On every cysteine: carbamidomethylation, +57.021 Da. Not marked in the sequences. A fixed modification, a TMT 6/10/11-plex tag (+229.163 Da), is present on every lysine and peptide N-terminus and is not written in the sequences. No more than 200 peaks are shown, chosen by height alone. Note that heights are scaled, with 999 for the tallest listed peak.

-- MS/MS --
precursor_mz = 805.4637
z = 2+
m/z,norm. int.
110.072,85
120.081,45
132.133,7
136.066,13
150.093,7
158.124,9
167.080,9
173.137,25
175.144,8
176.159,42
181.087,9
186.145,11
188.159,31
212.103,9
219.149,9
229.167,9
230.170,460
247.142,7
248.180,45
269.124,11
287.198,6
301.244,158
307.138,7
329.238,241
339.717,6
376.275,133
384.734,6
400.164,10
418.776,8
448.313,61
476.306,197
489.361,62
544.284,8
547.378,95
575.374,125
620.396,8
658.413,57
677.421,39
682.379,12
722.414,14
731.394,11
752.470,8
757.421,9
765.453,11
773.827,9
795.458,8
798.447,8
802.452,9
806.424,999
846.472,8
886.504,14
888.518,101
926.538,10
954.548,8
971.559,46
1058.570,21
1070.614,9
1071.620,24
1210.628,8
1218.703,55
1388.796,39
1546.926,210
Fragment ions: 376.275 y1 +K, 489.361 y2 +L, 620.396 y3 +M, 677.421 y4 +G, 888.518 y6 +PN, 329.238 b1 +V, 476.306 b2 +F, 575.374 b3 +V, 722.414 b4 +M[Oxidation], 971.559 y7-CH4SO, 658.413 b4-CH4SO, 301.244 a1, 448.313 a2, 547.378 a3, 212.103 internal-PN, 219.149 internal-FV-CO, 247.142 internal-FV, 269.124 internal-PNG, 400.164 internal-PNGM, 120.081 immonium F, 230.170 intact tag
Assignment: VFVM[Oxidation]PNGMLK
Match probability: 0.99
Mods: oxidation on M4
Calculated monoisotopic mass: 1608.9137 Da
Matched intensity: 51%
Bonds covered: 8 of 9
Neutral mass: 1608.913 Da

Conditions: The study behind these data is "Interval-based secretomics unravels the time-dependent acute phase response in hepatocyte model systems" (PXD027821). Sample organism: Homo sapiens. Sample details: material: secretome (cell culture supernatant). Protein cleavage by trypsin. Acquisition instrument: Q Exactive.